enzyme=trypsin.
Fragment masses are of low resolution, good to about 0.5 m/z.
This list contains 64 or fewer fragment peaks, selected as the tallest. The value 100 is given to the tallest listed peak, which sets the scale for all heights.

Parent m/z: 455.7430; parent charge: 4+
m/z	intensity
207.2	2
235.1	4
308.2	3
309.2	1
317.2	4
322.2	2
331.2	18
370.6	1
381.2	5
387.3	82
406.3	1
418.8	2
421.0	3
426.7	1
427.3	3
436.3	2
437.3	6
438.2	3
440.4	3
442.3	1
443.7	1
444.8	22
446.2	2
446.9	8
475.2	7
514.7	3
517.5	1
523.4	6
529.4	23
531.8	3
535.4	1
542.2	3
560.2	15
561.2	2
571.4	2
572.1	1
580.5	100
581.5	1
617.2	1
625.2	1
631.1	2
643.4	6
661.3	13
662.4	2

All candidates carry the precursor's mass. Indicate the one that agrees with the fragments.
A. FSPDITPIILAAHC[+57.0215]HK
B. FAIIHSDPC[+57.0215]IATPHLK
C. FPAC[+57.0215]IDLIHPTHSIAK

A - FSPDITPIILAAHC[+57.0215]HK. Compare the matched b and y ions: 15 for A, 1 for B and 3 for C.

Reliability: firm, 99%
Assignments: 235.1 -> b2, 331.2 -> b6^2, 387.3 -> y10^3, 418.8 -> y7^2, 446.9 -> b4, 475.2 -> y8^2, 529.4 -> y14^3, 531.8 -> y9^2, 542.2 -> b5-H2O, 560.2 -> b5, 561.2 -> b5 isotope, 580.5 -> y10^2, 631.1 -> y11^2, 661.3 -> b6, 662.4 -> b6 isotope